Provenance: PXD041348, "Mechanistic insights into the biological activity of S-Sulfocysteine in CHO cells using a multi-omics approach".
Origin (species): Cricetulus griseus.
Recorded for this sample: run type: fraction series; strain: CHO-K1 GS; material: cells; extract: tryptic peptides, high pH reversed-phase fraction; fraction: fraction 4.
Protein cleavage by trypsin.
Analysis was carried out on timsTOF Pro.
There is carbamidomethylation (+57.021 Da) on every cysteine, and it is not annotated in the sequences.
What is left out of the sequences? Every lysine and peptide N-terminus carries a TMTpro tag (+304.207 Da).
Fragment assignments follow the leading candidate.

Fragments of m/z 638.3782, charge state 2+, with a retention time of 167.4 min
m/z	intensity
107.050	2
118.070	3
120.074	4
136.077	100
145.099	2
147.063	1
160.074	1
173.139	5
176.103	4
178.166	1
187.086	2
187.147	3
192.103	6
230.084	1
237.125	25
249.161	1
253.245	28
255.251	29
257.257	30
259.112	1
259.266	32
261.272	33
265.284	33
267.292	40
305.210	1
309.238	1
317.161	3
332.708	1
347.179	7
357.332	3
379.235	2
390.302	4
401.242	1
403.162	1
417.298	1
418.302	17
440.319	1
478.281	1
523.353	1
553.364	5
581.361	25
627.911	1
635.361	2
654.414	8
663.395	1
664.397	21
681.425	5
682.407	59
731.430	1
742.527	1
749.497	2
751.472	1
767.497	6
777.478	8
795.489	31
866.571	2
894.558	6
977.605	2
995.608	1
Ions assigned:
418.302 b1
581.361 b2
682.407 b3
795.489 b4
894.558 b5
995.608 b6
664.397 b3-H2O
777.478 b4-H2O
977.605 b6-H2O
390.302 a1
553.364 a2
654.414 a3
767.497 a4
136.077 immonium Y
First choice: LYTLVTYV - 0.95
Monoisotopic mass: 1274.7447 Da; Matched intensity: 47%; Measured neutral mass: 1274.742 Da; Order taken from the database: Y7-V8